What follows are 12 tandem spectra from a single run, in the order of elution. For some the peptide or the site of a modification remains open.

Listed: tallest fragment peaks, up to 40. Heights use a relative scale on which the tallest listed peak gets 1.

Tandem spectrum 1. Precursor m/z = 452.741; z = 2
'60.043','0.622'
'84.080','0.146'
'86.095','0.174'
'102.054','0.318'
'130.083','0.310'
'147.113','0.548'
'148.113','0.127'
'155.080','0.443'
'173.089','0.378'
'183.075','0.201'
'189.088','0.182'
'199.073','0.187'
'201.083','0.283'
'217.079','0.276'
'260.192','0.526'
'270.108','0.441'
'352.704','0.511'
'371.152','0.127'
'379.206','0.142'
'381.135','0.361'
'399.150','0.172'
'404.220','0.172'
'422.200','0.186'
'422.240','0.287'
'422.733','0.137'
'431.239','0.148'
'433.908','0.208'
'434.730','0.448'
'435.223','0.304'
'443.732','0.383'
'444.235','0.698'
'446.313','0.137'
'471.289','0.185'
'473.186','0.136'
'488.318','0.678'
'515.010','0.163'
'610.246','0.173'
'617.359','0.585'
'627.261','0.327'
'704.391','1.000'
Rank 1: EASEGK[Carbamyl]LK [high]
Theoretical neutral mass: 903.4662 Da
Peaks accounted for: S immonium 60.043 | K-NH3 immonium 84.080 | L/I immonium 86.095 | a1 102.054 | y1 147.113 | a2 173.089 | b2-H2O 183.075 | SE-CO internal 189.088 | SE-H2O internal 199.073 | SE internal 217.079 | y2 260.192 | b3-H2O 270.108 | y6^2 352.704 | b4-H2O 399.150 | prec-H2O^2 443.732 | y4-NH3 471.289 | y4 488.318 | y5 617.359 | b6-H2O 627.261 | y6 704.391

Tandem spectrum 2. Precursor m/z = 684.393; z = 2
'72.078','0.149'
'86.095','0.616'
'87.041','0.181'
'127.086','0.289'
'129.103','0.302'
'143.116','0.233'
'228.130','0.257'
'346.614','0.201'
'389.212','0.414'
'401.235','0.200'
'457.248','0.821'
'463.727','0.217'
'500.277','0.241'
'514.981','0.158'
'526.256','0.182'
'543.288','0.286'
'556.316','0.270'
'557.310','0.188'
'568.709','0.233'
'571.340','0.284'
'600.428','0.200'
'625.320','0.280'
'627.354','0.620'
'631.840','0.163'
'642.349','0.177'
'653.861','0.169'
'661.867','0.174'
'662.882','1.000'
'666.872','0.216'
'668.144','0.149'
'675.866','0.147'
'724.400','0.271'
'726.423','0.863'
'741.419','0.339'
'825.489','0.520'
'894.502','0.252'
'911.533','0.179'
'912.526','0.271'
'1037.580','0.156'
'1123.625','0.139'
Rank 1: LNSGK[Carbamyl]VVAVGPGAR [very low]
Peaks accounted for: V immonium 72.078 | L/I immonium 86.095 | b2 228.130 | y5 457.248 | b5-NH3 526.256 | b5 543.288 | y6 556.316 | b6-NH3 625.320 | y7 627.354 | b6 642.349 | prec-NH3^2 675.866 | b7-NH3 724.400 | y8 726.423 | b7 741.419 | y9 825.489 | b9-NH3 894.502 | b9 911.533 | y12-NH3 1123.625

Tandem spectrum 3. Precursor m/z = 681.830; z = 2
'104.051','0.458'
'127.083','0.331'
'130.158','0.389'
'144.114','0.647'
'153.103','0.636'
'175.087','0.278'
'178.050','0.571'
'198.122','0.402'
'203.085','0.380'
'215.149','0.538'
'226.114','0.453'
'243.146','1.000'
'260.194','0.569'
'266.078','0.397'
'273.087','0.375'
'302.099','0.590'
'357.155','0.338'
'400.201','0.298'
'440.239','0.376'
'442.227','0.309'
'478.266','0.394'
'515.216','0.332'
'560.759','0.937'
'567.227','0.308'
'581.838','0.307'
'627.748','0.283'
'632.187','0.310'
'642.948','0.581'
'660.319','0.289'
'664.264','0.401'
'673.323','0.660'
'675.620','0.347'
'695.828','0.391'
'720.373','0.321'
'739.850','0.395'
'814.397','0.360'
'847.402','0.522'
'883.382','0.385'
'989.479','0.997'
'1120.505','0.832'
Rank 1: unidentified

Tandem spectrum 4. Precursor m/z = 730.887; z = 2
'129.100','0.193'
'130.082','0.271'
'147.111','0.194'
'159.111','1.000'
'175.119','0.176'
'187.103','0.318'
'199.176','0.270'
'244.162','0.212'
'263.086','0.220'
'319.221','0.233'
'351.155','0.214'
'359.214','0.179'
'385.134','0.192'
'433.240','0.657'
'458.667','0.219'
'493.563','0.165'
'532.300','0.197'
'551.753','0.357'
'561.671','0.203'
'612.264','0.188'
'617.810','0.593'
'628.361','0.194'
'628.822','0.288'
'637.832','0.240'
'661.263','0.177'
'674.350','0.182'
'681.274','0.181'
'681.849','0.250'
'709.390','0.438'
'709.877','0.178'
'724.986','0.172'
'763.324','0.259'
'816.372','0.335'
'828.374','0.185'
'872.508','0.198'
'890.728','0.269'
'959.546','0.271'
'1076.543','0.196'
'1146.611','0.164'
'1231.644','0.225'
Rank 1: SVEDASNLIVDK[Carbamyl]K [high]
Theoretical neutral mass: 1459.7518 Da
Peaks accounted for: y1-H2O 129.100 | y1 147.111 | a2 159.111 | b2 187.103 | y3 433.240 | y4 532.300 | y5-NH3 628.361 | y11-H2O^2 628.822 | y11^2 637.832 | b8 816.372 | y7 872.508 | y8 959.546

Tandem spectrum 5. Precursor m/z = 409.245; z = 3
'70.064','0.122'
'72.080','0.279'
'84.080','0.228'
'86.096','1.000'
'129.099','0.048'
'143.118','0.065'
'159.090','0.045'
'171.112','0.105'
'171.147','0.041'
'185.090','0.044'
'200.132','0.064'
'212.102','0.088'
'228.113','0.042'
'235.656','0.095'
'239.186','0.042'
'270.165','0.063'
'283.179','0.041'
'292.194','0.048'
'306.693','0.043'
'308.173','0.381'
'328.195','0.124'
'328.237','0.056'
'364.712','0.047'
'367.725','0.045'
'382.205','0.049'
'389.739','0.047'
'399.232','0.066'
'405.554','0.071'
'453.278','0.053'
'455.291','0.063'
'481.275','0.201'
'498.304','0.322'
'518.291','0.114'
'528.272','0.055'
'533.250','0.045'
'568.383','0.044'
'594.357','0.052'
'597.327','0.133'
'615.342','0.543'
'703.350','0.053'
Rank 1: AVGK[Carbamyl]VLPSLNGK [very low]
Peaks accounted for: P immonium 70.064 | V immonium 72.080 | K-NH3 immonium 84.080 | L/I immonium 86.096 | a2 143.118 | b2 171.112 | PS internal 185.090 | y6^2 308.173 | VGK[Carbamyl] internal 328.195 | y7^2 364.712 | b4-NH3 382.205 | b4 399.232 | b5-NH3 481.275 | b5 498.304 | y5 518.291 | b6-NH3 594.357 | y6-H2O 597.327 | y6 615.342

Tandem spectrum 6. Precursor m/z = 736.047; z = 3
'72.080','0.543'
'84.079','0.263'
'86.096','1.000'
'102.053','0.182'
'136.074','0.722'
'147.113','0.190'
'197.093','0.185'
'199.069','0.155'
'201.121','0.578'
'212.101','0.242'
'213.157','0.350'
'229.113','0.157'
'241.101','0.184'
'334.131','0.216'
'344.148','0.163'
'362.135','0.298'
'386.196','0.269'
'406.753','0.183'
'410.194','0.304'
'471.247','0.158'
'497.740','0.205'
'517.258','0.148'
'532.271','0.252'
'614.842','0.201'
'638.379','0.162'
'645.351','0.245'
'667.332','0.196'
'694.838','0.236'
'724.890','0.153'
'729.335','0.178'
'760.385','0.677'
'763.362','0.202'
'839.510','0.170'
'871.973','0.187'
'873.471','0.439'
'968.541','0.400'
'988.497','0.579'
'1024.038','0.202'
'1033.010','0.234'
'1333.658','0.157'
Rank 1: unknown

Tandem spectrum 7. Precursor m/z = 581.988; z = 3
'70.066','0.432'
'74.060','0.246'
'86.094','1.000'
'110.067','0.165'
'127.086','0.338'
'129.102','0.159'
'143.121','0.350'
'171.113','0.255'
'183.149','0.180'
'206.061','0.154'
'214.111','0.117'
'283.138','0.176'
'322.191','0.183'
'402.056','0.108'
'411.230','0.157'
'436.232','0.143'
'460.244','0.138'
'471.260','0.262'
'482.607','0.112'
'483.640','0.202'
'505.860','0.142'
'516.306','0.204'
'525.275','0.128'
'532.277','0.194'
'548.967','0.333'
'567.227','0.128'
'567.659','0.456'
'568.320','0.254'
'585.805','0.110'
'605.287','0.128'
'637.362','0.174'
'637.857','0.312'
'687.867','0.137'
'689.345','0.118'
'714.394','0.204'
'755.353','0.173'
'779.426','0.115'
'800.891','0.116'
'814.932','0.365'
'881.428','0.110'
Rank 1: unassigned

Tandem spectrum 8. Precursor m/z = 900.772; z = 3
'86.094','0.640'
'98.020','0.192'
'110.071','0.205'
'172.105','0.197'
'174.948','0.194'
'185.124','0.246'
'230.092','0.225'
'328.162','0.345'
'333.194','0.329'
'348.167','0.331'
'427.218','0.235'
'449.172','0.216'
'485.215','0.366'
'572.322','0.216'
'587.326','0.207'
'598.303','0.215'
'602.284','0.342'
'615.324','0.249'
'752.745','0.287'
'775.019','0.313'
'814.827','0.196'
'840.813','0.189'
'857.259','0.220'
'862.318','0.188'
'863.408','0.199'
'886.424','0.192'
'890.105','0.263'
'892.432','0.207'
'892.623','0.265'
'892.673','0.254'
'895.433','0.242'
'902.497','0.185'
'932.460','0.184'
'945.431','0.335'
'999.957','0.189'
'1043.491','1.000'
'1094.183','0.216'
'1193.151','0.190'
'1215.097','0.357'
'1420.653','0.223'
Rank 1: LC[Carbamidomethyl]GK[Carbamyl]IPVGGNLQSFDYTAYFHNR [very low]; else [Carbamyl]-LC[Carbamidomethyl]GKIPVGGNLQSFDYTAYFHNR [very low]
The peaks do not settle the modification site.
Peaks accounted for, taking the likeliest candidate: L/I immonium 86.094 | H immonium 110.071 | VGGN internal 328.162 | b4-NH3 485.215 | b5-NH3 598.303 | b5 615.324 | y16^2 945.431 | y18^2 1043.491 | y11 1420.653

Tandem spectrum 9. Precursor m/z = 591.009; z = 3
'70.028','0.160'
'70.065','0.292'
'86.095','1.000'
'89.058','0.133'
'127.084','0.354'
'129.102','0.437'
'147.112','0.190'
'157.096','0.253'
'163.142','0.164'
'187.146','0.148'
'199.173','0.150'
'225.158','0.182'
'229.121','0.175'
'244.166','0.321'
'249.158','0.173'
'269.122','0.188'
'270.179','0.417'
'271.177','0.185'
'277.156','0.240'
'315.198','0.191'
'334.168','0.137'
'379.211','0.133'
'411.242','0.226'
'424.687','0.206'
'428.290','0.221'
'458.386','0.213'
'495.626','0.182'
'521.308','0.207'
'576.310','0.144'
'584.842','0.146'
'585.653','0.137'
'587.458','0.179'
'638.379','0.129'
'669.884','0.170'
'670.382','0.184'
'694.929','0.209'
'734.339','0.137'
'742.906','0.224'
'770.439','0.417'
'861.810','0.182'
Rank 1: GVLYAVK[Carbamyl]NINEVLAPK [moderate]
Peaks accounted for: P immonium 70.065 | L/I immonium 86.095 | a2 129.102 | y1 147.112 | b2 157.096 | y2 244.166 | b3 270.179 | VK[Carbamyl] internal 271.177 | y3 315.198 | b7-NH3^2 379.211 | y4 428.290 | y10-NH3^2 576.310 | y10^2 584.842 | y6-H2O 638.379 | y12^2 669.884 | y12^2+i 670.382 | y13-NH3^2 742.906 | y7 770.439

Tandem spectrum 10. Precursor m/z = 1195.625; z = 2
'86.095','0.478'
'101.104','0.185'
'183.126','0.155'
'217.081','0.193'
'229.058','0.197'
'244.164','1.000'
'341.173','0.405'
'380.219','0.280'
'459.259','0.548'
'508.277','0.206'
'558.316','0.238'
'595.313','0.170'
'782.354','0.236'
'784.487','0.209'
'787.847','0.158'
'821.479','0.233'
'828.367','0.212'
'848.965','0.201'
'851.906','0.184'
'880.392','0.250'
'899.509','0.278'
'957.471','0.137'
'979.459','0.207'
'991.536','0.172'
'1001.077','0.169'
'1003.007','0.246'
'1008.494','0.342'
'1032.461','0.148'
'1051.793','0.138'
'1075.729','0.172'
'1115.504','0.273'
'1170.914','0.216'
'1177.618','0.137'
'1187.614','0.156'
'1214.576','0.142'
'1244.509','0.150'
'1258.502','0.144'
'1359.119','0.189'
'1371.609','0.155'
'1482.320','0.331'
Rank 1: LTSEIGEQVQIVGDDLLVTNPK + a sodium ion in place of a proton (+21.982 Da) (site open) [low]
Peaks accounted for: L/I immonium 86.095 | y2 244.164 | y3-NH3 341.173 | y4 459.259 | y5 558.316 | y7 784.487 | b8 880.392 | y8 899.509 | b9 979.459

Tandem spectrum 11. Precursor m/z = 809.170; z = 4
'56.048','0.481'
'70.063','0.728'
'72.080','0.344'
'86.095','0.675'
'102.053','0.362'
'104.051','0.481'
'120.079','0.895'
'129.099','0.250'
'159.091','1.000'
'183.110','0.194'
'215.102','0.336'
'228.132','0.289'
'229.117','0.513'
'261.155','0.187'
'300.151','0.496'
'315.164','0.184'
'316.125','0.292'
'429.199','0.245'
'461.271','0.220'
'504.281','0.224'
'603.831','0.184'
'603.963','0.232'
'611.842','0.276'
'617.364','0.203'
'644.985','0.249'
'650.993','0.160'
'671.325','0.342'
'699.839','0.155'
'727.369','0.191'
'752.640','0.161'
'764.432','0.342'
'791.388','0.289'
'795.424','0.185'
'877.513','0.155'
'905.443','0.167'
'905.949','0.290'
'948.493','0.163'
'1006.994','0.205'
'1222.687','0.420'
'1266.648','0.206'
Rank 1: VDVDELKPVAAEWEVEAMPTFLFLK[Carbamyl]EGK [low]
Peaks accounted for: P immonium 70.063 | V immonium 72.080 | L/I immonium 86.095 | M immonium 104.051 | F immonium 120.079 | W immonium 159.091 | b2 215.102 | EV internal 229.117 | y3-H2O 315.164 | b4 429.199 | y4 504.281 | y10^2 611.842 | y5 617.364 | b6 671.325 | y6 764.432 | b14^2 791.388 | y7 877.513 | b16^2 905.443 | b16^2+i 905.949 | y10 1222.687 | b12 1266.648

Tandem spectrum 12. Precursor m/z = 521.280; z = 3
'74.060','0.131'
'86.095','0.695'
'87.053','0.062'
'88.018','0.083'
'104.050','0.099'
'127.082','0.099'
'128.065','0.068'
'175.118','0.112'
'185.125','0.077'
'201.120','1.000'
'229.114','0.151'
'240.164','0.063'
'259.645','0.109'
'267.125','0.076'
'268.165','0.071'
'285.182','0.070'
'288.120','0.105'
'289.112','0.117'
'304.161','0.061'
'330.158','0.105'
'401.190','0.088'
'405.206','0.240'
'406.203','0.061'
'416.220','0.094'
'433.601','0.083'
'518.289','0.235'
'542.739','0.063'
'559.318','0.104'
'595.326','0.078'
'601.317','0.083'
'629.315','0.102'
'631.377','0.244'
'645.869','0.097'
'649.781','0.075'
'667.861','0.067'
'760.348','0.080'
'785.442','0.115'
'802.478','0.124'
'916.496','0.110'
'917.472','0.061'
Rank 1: DLTDALMK[Carbamyl]ILTER [high]
Theoretical neutral mass: 1560.8181 Da
Peaks accounted for: T immonium 74.060 | L/I immonium 86.095 | M immonium 104.050 | y1 175.118 | a2 201.120 | b2 229.114 | y4^2 259.645 | y2 304.161 | b3 330.158 | y3 405.206 | y4 518.289 | y9^2 559.318 | a6 601.317 | b6 629.315 | y5 631.377 | b7 760.348 | y6-NH3 785.442 | y6 802.478 | y7-NH3 916.496

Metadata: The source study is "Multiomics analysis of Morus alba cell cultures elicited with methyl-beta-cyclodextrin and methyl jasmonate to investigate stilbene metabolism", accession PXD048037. This one is from Morus alba. Conditions of this sample: material: suspension culture cells; extract: total protein, phenol extraction, tryptic digest. Digest: trypsin. Setup: 6550 iFunnel Q-TOF LC/MS, CID.